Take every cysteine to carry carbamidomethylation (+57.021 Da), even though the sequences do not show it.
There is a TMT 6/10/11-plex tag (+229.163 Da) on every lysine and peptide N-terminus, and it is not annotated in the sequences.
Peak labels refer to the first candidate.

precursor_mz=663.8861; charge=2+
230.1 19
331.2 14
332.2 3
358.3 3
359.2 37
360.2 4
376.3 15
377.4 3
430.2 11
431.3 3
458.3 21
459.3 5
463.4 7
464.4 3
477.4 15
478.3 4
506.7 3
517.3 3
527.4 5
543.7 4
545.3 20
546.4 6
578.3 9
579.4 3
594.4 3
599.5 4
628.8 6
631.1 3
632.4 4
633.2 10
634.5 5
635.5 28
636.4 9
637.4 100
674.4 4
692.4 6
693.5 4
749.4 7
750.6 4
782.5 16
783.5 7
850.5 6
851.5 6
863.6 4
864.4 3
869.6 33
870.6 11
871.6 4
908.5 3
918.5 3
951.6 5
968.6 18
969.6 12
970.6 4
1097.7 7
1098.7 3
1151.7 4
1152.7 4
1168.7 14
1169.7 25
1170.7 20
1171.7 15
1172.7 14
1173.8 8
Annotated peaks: y1 376.3; y2 477.4; y3 578.3; y4 635.5; y5 782.5; y6 869.6; y7 968.6; b1 359.2; b2 458.3; b3 545.3; b4 692.4; b5 749.4; b6 850.5; y1-H2O 358.3; b3-H2O 527.4; b4-H2O 674.4; a1 331.2; a2 430.2; a3 517.3; b1 iso1 360.2; y1 iso1 377.4; y2 iso1 478.3; b3 iso1 546.4; y3 iso1 579.4; y4 iso1 636.4; b5 iso1 750.6; y5 iso1 783.5; y6 iso1 870.6; y7 iso1 969.6
Peptide candidates:
- EVSFGTTK (prob. 0.99)
Mods: only the fixed ones
Precursor mass error: -1.5 ppm
Explained intensity: 50%
Neutral mass: 1325.758 Da

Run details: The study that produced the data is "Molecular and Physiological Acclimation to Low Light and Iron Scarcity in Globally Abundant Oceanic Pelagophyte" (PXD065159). The sample derives from Pelagomonas calceolata. Conditions of this sample: strain: CCMP1756; material: cells; medium: Aquil synthetic seawater; mixed conditions: iron replete, deplete and resupply at high and low light, day and night, plus pooled reference; fraction: 10. Enzyme used for proteolysis: trypsin. Instrument used: LTQ Orbitrap Velos. Fragmentation used: CID. Fragments were measured at unit resolution, so match them within 0.5 m/z.